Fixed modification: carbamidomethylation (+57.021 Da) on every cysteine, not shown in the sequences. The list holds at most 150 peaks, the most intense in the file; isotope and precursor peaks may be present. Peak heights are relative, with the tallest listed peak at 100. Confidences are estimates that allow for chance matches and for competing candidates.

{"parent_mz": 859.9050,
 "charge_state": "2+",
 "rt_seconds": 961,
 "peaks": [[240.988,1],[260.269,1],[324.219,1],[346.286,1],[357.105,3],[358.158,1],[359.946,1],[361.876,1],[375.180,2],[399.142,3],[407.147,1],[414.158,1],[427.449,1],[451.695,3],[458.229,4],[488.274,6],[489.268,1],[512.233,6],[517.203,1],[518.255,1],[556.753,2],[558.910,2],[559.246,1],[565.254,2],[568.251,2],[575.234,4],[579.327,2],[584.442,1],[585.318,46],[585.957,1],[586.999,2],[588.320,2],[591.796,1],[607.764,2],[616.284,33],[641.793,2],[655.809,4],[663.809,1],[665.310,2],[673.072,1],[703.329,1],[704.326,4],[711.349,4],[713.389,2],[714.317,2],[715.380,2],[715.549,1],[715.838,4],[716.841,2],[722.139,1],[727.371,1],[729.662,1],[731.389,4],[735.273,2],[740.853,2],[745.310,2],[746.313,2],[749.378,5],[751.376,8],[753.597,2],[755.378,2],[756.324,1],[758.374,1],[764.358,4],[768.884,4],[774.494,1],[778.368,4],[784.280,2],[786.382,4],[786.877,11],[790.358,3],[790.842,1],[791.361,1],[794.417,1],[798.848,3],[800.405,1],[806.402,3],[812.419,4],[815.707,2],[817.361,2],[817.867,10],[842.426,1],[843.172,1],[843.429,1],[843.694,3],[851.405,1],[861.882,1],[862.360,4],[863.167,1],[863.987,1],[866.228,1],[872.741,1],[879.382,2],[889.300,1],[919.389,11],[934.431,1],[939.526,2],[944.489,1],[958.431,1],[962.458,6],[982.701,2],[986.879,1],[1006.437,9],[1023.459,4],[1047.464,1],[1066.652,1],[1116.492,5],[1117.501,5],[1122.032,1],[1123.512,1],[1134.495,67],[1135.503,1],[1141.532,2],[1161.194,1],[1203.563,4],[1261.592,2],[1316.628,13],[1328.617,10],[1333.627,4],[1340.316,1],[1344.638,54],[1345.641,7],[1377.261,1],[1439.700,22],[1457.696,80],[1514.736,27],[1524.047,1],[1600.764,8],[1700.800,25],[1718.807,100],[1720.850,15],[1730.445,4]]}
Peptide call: KGSNAGTSSESQPLLGGE
Estimated probability: 99%
Formula: C69H115N21O30; Share of listed intensity explained: 67%; Backbone bonds with an ion: 11 of 17; From protein: DUF21-domain-containing protein (PDIGIT_LOCUS4987, A0A9W4XHC2); Organism: Periconia digitata; Precursor neutral mass: 1717.795 Da; Order taken from the database: K1-A5, G6-S8
Matched peaks: 375.180 y4, 451.695 b10-NH3(2+), 458.229 b5, 488.274 y5, 559.246 b12-NH3(2+), 585.318 y6, 607.764 b13-NH3(2+), 616.284 b13(2+), 663.809 b14-H2O(2+), 703.329 b8, 713.389 y7, 786.382 b17(2+), 790.358 b9, 791.361 b9+i, 800.405 y8, 851.405 precursor-NH3(2+), 919.389 b10, 1006.437 b11, 1116.492 b12-H2O, 1117.501 b12-H2O+i, 1134.495 b12, 1135.503 b12+i, 1261.592 y13, 1316.628 a14, 1344.638 b14, 1345.641 b14+i, 1439.700 b15-H2O, 1457.696 b15, 1514.736 b16, 1718.807 precursor

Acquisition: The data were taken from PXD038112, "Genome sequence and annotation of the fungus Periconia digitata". The sample under study is from Periconia digitata. Protease: trypsin. MS used: timsTOF Pro.